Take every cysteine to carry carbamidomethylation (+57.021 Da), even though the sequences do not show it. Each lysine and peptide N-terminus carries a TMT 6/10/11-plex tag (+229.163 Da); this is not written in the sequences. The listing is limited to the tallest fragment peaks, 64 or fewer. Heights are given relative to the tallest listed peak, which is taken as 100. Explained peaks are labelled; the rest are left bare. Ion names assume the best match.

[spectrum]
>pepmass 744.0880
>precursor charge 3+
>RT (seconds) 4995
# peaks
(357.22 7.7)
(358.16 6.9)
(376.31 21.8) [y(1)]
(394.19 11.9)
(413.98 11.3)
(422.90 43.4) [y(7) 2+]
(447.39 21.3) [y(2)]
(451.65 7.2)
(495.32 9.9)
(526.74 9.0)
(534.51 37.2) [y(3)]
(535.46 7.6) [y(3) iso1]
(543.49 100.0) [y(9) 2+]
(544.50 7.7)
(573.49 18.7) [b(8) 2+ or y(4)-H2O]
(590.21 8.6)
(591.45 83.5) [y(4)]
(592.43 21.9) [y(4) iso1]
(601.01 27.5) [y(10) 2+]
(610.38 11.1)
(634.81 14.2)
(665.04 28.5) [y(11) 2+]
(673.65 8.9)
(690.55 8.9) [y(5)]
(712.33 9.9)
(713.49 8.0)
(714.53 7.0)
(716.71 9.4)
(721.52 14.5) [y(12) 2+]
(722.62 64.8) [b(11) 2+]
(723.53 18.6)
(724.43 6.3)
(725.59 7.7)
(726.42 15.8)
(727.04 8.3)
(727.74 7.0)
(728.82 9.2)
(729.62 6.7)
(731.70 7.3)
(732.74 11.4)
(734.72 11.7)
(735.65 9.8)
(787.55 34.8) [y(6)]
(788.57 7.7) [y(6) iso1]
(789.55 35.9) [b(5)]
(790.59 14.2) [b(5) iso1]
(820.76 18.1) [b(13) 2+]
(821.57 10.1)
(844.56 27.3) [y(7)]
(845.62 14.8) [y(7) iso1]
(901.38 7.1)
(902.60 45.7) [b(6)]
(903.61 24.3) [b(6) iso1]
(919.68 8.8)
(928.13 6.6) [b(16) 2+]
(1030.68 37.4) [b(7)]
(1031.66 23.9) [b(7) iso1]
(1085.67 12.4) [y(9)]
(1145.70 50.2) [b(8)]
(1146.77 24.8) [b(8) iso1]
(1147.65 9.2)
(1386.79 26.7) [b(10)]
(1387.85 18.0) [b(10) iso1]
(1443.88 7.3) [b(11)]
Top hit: VFEALIQDP[Oxidation]QGPVGSAK 75%
Precursor neutral mass: 2229.242 Da

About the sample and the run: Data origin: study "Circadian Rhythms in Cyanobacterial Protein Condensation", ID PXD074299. The biological source of the sample is Synechococcus elongatus PCC 7942 = FACHB-805. The proteins were cleaved with trypsin. Setup: Orbitrap Fusion Lumos, CID. Fragments were measured at unit resolution, so match them within 0.5 m/z.